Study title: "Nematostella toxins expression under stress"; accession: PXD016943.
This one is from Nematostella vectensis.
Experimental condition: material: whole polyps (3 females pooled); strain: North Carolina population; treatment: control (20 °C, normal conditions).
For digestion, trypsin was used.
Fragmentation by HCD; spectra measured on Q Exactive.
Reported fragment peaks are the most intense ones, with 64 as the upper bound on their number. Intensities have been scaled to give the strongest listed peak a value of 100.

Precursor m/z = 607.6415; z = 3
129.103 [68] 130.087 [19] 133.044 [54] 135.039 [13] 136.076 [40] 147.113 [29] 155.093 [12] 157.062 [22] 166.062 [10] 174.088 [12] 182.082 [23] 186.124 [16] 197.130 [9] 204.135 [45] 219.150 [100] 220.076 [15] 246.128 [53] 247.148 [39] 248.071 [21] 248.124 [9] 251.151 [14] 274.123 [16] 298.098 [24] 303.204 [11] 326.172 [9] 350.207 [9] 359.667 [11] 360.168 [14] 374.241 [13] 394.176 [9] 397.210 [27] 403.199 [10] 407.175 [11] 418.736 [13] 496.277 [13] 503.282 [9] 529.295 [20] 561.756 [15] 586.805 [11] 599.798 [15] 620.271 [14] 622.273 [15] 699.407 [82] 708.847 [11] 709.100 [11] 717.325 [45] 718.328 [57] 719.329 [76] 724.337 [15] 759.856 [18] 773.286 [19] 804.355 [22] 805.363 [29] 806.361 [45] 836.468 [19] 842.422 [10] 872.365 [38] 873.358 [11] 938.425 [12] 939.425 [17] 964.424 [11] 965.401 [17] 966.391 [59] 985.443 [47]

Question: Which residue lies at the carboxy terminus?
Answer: Lysine, i.e. K.

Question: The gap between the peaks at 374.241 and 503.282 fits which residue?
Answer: The interval measures 129.041 and matches glutamate (E), residue mass 129.043.

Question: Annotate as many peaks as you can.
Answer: y1-H2O+ = 129.10, y1-NH3+ = 130.09, imm(C(cam)) = 133.04, y1+ = 147.11, y2-H2O+ = 186.12, y2+ = 204.14, b2+ = 298.10, y3+ = 303.20, int(PVE) = 326.17, y7++ = 350.21, y4+ = 374.24, int(PVEA) = 397.21, y8++ = 418.74, int(PVEAV) = 496.28, y5+ = 503.28, b10++ = 561.76, y7+ = 699.41, b13++ = 724.34, b14++ = 759.86, b7+ = 773.29, y8+ = 836.47, y16++ = 842.42, b8+ = 872.37, b9+ = 985.44

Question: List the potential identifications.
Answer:
#1 HC(cam)ETSTGVIHPVEAVGK (99%)

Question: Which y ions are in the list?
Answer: y1, y2, y3, y4, y5, y7, y8 and y16.

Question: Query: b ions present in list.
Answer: b2, b7, b8, b9, b10, b13 and b14.

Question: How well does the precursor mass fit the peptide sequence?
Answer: The error is +7.7 ppm relative to the theoretical m/z of 607.6368.